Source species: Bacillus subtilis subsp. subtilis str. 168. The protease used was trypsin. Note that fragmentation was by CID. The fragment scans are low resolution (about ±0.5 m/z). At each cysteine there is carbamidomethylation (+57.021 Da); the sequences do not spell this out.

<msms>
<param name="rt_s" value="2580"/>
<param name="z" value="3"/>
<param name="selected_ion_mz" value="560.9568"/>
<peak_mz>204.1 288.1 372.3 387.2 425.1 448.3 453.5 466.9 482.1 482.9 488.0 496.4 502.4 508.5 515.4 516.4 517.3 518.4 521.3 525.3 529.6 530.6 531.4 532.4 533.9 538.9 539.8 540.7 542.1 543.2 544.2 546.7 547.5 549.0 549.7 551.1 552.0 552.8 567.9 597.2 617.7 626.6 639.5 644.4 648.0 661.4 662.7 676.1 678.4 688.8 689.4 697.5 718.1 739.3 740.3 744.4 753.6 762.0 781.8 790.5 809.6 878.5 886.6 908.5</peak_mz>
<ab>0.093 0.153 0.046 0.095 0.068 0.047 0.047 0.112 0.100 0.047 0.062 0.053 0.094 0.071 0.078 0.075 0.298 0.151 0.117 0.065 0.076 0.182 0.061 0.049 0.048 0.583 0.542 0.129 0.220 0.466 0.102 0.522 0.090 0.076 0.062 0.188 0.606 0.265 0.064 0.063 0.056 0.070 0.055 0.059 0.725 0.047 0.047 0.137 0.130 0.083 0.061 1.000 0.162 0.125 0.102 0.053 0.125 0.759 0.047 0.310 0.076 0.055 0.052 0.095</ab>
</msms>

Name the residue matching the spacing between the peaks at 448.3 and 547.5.
The match is valine (V): gap 99.2, residue mass 99.1.

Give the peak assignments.
204.1 y2
288.1 b3
372.3 b7²⁺
387.2 b4
448.3 y4
482.1 b9²⁺
547.5 y5
567.9 b10²⁺
597.2 y10²⁺
644.4 b6
648.0 y11²⁺
697.5 y12²⁺
739.3 b13²⁺
762.0 y13²⁺
790.5 y14²⁺

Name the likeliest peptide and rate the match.
TGEVTRVGYK[Carbamyl]VEDGK (90%)

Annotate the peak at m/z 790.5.
The peak at m/z 790.5 is y14²⁺: the last 14 residues (GEVTRVGYKVEDGK), charge 2+.

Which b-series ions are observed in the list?
b3, b4, b6, b7, b9, b10 and b13.